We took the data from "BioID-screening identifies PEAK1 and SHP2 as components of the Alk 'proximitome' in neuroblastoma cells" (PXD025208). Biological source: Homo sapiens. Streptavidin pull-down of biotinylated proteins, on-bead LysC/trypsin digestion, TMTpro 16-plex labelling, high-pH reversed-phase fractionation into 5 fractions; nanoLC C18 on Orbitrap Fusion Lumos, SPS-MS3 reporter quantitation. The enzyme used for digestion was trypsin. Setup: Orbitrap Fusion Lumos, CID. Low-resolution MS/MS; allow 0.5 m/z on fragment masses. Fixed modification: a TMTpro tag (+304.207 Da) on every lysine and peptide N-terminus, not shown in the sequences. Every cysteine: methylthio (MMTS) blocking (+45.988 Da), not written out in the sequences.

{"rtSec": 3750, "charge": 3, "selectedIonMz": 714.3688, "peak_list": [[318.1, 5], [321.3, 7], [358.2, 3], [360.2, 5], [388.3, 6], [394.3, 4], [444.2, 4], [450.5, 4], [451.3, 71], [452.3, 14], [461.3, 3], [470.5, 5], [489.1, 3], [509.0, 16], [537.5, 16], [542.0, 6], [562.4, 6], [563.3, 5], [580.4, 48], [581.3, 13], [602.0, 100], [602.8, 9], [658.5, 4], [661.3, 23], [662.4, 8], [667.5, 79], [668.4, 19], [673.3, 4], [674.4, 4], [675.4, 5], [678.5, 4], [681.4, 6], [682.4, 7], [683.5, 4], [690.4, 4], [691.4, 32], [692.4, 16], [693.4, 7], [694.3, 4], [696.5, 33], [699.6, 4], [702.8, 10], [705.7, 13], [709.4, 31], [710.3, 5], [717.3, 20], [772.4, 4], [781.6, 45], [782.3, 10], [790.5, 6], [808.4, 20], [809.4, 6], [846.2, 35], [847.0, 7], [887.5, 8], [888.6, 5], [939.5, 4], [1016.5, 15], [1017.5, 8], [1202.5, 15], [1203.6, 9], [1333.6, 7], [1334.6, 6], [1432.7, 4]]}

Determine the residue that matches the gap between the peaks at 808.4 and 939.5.
A difference of 131.1 is observed; it matches methionine (M), residue mass 131.0.

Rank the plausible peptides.
ELNPEEGEMVEEK
Confidence: confident, 99%
Other possibilities: none

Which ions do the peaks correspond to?
y1 = 451.3, y2 = 580.4, y3 = 709.4, y4 = 808.4, y5 = 939.5, b3 = 661.3, b5 = 887.5, b6 = 1016.5, b6++ = 509.0, b7++ = 537.5, b8 = 1202.5, b8++ = 602.0, b9 = 1333.6, b9++ = 667.5, b10 = 1432.7, b10++ = 717.3, b11++ = 781.6, b12++ = 846.2, y2-H2O = 562.4, y3-H2O = 691.4, y4-H2O = 790.5, b11-H2O++ = 772.4, y1 iso1 = 452.3, y2 iso1 = 581.3, b3 iso1 = 662.4, y3 iso1 = 710.3, y4 iso1 = 809.4, b5 iso1 = 888.6, b6 iso1 = 1017.5, b8 iso1 = 1203.6, b9 iso1 = 1334.6

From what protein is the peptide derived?
Microtubule-actin cross-linking factor 1, isoforms 6/7 (MACF1, O94854), residues 1976 to 1988.

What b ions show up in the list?
b3, b5, b6, b7, b8, b9, b10, b11 and b12.